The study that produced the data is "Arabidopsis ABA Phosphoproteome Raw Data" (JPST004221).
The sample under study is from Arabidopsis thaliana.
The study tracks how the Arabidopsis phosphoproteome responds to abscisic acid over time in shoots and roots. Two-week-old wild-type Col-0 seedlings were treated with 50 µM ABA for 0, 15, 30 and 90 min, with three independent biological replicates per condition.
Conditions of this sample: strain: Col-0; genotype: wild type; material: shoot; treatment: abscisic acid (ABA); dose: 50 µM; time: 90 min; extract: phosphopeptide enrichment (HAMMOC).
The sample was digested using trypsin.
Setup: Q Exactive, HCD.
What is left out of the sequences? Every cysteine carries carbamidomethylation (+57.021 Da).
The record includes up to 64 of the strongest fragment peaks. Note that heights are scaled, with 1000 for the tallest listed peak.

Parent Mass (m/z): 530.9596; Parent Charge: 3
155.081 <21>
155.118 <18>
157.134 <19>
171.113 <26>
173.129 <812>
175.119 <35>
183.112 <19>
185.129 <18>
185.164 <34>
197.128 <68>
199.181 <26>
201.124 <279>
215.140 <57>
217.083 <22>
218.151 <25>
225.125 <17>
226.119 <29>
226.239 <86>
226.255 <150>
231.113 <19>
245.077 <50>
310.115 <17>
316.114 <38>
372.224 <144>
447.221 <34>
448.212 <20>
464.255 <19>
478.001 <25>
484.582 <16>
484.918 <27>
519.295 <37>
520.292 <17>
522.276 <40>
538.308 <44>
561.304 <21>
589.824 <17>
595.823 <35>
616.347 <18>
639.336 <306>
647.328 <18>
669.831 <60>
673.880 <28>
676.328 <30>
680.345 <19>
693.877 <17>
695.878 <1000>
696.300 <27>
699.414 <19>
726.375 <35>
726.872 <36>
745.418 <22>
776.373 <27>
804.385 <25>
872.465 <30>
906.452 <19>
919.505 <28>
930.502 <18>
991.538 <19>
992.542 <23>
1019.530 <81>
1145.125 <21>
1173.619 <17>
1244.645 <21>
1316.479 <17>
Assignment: TVISDRPLW(kyn)FPGAK
Assignment confidence: 85%
Not ruled out: none
Chemical formula: C74H115N19O20; Calculated mass: 1589.8566 Da; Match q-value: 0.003; Residues the ladder does not order: P7-W9, P11-G12, A13-K14
Annotation:
internal PG: 155.081
a2: 173.129
b2-H2O: 183.112
b2: 201.124
y2: 218.151
internal PGA: 226.119
y4: 372.224
y12+++: 464.255
y5: 519.295
y9++: 538.308
y10++: 595.823
y11++: 639.336
y12++: 695.878
y13++: 745.418
y8: 919.505
y10-NH3: 1173.619